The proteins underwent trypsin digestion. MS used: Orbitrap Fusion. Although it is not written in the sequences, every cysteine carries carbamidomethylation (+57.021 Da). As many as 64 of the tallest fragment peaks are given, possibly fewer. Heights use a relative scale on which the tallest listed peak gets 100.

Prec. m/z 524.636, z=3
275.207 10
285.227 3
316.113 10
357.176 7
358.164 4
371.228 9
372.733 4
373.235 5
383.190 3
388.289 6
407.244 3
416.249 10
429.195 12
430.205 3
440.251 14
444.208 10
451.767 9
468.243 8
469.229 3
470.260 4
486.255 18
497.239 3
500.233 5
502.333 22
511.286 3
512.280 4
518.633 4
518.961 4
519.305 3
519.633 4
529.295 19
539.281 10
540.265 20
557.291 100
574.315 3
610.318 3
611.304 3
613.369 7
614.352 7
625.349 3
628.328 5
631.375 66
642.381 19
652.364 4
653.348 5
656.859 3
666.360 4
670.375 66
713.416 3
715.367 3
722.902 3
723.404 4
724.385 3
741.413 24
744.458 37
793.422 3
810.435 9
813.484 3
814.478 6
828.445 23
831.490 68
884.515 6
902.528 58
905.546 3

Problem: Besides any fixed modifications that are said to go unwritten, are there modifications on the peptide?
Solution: None.

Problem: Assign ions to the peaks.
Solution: y2 = 275.207, y3 = 388.289, y4 = 502.333, y5 = 631.375, y6 = 744.458, y6 2+ = 372.733, y7 = 831.490, y7 2+ = 416.249, y8 = 902.528, y8 2+ = 451.767, b3 = 371.228, b4 = 486.255, b5 = 557.291, b6 = 670.375, b7 = 741.413, b8 = 828.445, y5-H2O = 613.369, y5-NH3 = 614.352, y7-H2O = 813.484, y7-H2O 2+ = 407.244, y8-H2O = 884.515, y12-H2O 2+ = 656.859, b4-H2O = 468.243, b4-NH3 = 469.229, b5-H2O = 539.281, b5-NH3 = 540.265, b6-H2O = 652.364, b6-NH3 = 653.348, b7-H2O = 723.404, b7-NH3 = 724.385, b8-H2O = 810.435, a5 = 529.295, a6 = 642.381, a7 = 713.416, precursor-H2O 3+ = 518.633, precursor-NH3 3+ = 518.961, int. EDA = 316.113, int. LEN = 357.176, int. IEDA = 429.195, int. SLEN = 444.208, int. LENI = 470.260

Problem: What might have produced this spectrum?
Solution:
* KIEDAIASLENIKK (99%)

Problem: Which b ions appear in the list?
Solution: b3, b4, b5, b6, b7 and b8.